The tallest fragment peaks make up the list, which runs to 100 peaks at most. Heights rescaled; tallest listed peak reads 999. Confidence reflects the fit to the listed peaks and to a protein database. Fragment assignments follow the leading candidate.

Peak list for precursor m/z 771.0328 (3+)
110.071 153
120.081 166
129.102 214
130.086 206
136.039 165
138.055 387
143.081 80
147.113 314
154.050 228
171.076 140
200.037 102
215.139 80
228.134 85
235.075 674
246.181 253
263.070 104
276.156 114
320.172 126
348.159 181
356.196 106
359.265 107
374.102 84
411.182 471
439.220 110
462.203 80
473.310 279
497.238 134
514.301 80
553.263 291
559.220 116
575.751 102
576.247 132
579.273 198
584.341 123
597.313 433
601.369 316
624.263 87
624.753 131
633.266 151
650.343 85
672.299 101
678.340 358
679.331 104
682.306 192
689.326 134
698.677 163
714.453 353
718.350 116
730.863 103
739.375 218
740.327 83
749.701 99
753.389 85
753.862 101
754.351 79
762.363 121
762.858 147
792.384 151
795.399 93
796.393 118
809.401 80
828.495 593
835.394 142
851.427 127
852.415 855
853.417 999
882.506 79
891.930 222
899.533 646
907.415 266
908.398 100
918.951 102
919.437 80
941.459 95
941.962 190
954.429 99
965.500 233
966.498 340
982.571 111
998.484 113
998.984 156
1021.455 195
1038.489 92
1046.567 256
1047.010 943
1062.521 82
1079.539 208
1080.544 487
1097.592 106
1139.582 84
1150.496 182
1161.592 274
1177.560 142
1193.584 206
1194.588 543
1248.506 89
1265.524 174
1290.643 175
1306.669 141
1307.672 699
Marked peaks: y1 +K = 147.113; y2 +V = 246.181; y3 +L = 359.265; y4 +N = 473.310; y5 +Q = 601.369; y6 +L = 714.453; y7 +N = 828.495; y8 +A = 899.533; y9 +M[Oxidation] = 1046.567; y10 +D = 1161.592; y11 +E = 1290.643; b3 +IC[Carbamidomethyl]H = 411.182; b5 +PA = 579.273; b6 +V = 678.340; b7 +N = 792.384; b8 +D = 907.415; b9 +N = 1021.455; b10 +E = 1150.496; b10(2+) = 575.751; b11 +D = 1265.524; b11(2+) = 633.266; y1-18 = 129.102; y1-17 = 130.086; y5-17 = 584.341; y8-17 = 882.506; y9-64 = 982.571; y10-64 = 1097.592; y17-18(2+) = 941.962; b11-17 = 1248.506; b11-18(2+) = 624.263; b11-17(2+) = 624.753; a6 = 650.343; p-64(3+) = 749.701; int. NLQ = 356.196; int. PAVND = 497.238; immonium H = 110.071; b10(2+) iso1 = 576.247
Proposed peptide: IC[Carbamidomethyl]HPAVNDNEDM[Oxidation]ANLQNLVK 99%
Calculated monoisotopic mass: 2310.0733 Da
Explained intensity: 37%
Bond coverage: 16 of 19
Protein match: Bifunctional aspartokinase/homoserine dehydrogenase 1 (KIW84_071920, A0A9D4ZWH6)
Residues: 380-399
Neutral mass: 2310.077 Da

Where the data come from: This sample is of Lathyrus oleraceus origin. The sample: material: chloroplast membrane fraction; extract: sucrose gradient membrane fraction, in-gel tryptic digest. The digest was prepared with trypsin. Which instrument? Orbitrap Eclipse.